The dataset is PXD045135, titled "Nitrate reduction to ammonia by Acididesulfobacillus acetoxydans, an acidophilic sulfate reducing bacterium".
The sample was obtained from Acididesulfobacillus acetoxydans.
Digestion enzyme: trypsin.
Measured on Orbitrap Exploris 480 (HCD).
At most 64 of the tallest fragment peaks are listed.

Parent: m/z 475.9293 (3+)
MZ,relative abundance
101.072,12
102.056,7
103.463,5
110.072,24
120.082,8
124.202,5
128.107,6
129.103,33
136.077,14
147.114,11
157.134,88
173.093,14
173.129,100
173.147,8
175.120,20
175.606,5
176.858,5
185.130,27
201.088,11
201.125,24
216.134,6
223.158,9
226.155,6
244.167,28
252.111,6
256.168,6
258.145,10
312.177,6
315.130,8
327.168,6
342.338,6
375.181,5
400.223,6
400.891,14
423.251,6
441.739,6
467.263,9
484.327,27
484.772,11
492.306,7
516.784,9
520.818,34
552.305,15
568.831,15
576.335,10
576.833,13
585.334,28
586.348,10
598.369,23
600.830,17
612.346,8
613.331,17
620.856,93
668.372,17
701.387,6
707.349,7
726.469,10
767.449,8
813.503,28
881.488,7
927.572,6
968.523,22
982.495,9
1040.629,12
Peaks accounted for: 147.114 [y1 +K] | 244.167 [y2 +P] | 668.372 [y6] | 767.449 [y7 +V] | 881.488 [y8 +N] | 968.523 [y9 +S] | 484.772 [y9++] | 613.331 [y12++ +SGL] | 201.125 [b2 +TV] | 982.495 [b10] | 129.103 [y1-H2O] | 226.155 [y2-H2O] | 327.168 [b4-H2O] | 173.129 [a2] | 258.145 [int SGL] | 110.072 [Imm-H]
Proposed peptide: TVSGLSNVSHSLPK, 99%
Modifications: none
Molecular formula: C61H104N18O21
Calculated monoisotopic mass: 1424.7623 Da
Share of listed intensity explained: 32%
Backbone bonds with an ion: 8 of 13
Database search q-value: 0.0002
Organism: Acididesulfobacillus acetoxydans
Measured neutral mass: 1424.766 Da
Residues the ladder does not order: T1-V2, S3-L5, S9-H10, S11-L12
Further peaks fit a co-eluting peptide: AIAEGGLSKNPVLR (3+), giving 175.120 [y1] | 185.130 [b2] | 256.168 [b3] | 484.327 [y4] | 598.369 [y5] | 726.469 [y6] | 813.503 [y7] | 1040.629 [y10]